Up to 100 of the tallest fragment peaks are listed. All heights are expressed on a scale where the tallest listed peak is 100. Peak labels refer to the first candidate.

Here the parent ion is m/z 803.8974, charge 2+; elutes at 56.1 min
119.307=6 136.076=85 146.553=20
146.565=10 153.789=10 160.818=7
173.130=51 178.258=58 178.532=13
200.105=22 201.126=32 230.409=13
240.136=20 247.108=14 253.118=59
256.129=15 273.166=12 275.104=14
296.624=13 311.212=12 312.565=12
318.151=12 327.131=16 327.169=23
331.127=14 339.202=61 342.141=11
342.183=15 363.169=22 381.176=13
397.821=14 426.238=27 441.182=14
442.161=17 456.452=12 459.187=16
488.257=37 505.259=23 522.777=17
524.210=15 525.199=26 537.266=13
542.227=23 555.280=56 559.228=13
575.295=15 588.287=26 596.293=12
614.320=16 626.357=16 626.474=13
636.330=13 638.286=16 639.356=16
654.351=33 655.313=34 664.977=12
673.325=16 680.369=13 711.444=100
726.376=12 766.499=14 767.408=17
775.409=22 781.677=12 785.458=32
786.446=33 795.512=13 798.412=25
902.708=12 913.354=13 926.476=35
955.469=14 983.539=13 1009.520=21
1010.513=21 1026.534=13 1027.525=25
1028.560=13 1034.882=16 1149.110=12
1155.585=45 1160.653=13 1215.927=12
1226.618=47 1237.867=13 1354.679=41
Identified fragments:
| m/z | ion |
|---|---|
| 253.12 | y2 |
| 381.18 | y3 |
| 201.13 | b2 |
| 588.29 | b5 |
| 798.41 | b7 |
| 926.48 | b8 |
| 1027.53 | b9 |
| 1155.59 | b10 |
| 1226.62 | b11 |
| 1354.68 | b12 |
| 363.17 | y3-H2O |
| 1009.52 | b9-H2O |
| 1010.51 | b9-NH3 |
| 505.26 | b9-H2O++ |
| 173.13 | a2 |
| 339.20 | internal PIQ |
| 136.08 | immonium Y |
Proposed sequence: SIYSHPIQTQAQYA (secure)
Elemental formula: C72H107N19O23 | Calculated monoisotopic mass: 1605.7787 Da | Bond coverage: 8 of 13 | From protein: La-related protein 4 (LARP4, Q71RC2) | Position in protein: 289-302 | Precursor neutral mass: 1605.780 Da | Order not fixed by the main ion series: S1-I2, Y3-H5, P6-I7, Y13-A14

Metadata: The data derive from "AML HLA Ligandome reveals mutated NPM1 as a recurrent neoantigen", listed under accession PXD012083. The biological source of the sample is Homo sapiens. These are peptides measured without any protease digest. Frag. method: HCD.